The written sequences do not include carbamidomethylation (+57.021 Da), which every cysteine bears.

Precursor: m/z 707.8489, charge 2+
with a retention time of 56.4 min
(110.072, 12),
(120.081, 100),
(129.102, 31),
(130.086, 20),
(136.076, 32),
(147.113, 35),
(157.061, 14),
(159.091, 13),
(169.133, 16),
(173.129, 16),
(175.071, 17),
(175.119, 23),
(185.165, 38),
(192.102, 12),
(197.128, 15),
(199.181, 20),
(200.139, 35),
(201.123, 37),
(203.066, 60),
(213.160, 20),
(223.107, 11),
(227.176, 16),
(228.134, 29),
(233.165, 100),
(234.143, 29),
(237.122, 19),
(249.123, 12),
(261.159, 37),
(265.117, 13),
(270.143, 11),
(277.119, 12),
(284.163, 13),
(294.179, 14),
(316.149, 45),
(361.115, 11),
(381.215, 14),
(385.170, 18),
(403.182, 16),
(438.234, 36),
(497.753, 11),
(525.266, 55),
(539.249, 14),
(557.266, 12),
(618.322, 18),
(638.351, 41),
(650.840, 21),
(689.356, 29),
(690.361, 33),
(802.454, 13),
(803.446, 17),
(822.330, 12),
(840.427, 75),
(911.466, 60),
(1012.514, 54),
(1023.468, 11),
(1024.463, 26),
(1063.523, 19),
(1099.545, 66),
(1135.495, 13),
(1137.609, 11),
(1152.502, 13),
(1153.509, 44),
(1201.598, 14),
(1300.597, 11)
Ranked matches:
#1 SDLSTAMALSGFSK - near certain, 99%
Modified residues: none | Molecular formula: C60H99N15O22S | Calculated monoisotopic mass: 1413.6810 Da | Error: +1.6 ppm | Protein match: (S)-2-hydroxy-acid oxidase (PSYICH_LOCUS1715, A0A9P0G381) | Residues: 335-348 | Measured neutral mass: 1413.683 Da | Residues the ladder does not order: S1-D2, M7-A8
Peak annotations:
120.081,Imm-F
129.102,y1-H2O+
130.086,y1-NH3+
147.113,y1+
173.129,internal-LS-CO
175.071,a2+
201.123,internal-LS
203.066,b2+
234.143,y2+
316.149,b3+
381.215,y3+
385.170,b4-H2O+
403.182,b4+
438.234,y4+
497.753,y10-H2O++
525.266,y5+
638.351,y6+
840.427,y8+
911.466,y9+
1012.514,y10+
1099.545,y11+

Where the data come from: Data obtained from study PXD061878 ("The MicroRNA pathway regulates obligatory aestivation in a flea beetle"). The sample material stems from Psylliodes chrysocephalus. Recorded for this sample: material: whole body, adult females (pool of 4). Peptides were generated by digestion with trypsin. Instrument: Q Exactive (fragmentation by HCD).